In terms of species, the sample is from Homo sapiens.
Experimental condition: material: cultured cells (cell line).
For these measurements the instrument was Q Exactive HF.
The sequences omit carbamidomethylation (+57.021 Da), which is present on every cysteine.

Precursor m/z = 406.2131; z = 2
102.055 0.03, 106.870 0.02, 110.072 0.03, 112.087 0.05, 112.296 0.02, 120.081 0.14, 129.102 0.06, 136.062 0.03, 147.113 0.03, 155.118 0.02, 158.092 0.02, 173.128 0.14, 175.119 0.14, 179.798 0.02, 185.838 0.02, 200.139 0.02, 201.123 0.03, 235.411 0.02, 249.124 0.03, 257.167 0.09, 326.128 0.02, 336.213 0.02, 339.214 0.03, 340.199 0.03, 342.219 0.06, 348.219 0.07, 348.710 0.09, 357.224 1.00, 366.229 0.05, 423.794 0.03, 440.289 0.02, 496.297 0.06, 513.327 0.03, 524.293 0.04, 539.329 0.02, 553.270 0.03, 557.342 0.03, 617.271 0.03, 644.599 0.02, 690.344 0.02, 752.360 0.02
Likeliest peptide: no peptide assigned
Observed mass: 810.412 Da